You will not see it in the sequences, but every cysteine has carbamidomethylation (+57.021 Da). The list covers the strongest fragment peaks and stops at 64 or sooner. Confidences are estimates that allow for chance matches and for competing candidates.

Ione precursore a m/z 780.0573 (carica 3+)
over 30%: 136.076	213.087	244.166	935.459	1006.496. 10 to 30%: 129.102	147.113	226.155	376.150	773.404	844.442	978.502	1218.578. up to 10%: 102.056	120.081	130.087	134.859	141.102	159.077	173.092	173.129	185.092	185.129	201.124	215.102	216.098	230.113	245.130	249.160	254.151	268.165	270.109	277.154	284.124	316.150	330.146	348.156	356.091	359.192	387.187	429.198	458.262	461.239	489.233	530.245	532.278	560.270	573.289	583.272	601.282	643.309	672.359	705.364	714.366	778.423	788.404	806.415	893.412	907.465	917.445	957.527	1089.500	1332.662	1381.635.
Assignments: 147.113 (y1), 244.166 (y2), 359.192 (y3), 458.262 (y4), 573.289 (y5), 672.359 (y6), 773.404 (y7), 844.442 (y8), 957.527 (y9), 1332.662 (y12), 277.154 (b2), 705.364 (b6), 806.415 (b7), 935.459 (b8), 1006.496 (b9), 1218.578 (b11), 1381.635 (b12), 129.102 (y1-H2O), 130.087 (y1-NH3), 226.155 (y2-H2O), 788.404 (b7-H2O), 917.445 (b8-H2O), 601.282 (b11-NH3++), 249.160 (a2), 778.423 (a7), 907.465 (a8), 978.502 (a9), 159.077 (int. TG), 173.092 (int. AT), 173.129 (int. TV-CO), 185.092 (int. PD-CO), 185.129 (int. LA), 201.124 (int. TV), 213.087 (int. PD), 215.102 (int. VD), 216.098 (int. NT), 284.124 (int. APD), 316.150 (int. TVD), 376.150 (int. PDY), 387.187 (int. ATVD), 429.198 (int. VDVD), 489.233 (int. PDYL), 560.270 (int. PDYLA), 102.056 (E immonium), 136.076 (Y immonium)
Assignment: IYRNTGTEAPDYLATVDVDPK
Posterior probability: 99%
Not ruled out: nothing close
Modified residues: none
Backbone bonds with an ion: 15 of 20
Termini: one end was not made by the enzyme

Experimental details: The specimen is from Mus musculus. Sample details: treatment: germ-free. Proteins were cut into peptides with trypsin. Fragmentation = HCD.